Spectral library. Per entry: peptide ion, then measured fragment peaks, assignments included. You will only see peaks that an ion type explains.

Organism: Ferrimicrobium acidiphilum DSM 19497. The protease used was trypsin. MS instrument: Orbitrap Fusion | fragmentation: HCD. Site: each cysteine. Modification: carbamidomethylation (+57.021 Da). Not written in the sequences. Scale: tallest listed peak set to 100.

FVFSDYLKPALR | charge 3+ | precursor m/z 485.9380
175.1194 / 5 [y(1)]
219.1488 / 52 [a(2)]
247.1438 / 12 [b(2)]
332.1219 / 4 [int(FSD-H2O)]
350.1331 / 7 [int(FSD)]
430.7721 / 8 [y(7)²⁺]
456.2935 / 34 [y(4)]
488.2811 / 7 [y(8)²⁺]
531.8016 / 20 [y(9)²⁺]
584.3869 / 24 [y(5)]
605.3353 / 100 [y(10)²⁺]
654.8734 / 10 [y(11)²⁺]
655.3693 / 12 [y(11)²⁺ M+1]
697.4702 / 14 [y(6)]
860.5273 / 9 [y(7)]
975.5552 / 7 [y(8)]
1062.6003 / 4 [y(9)]
Conf.: 99%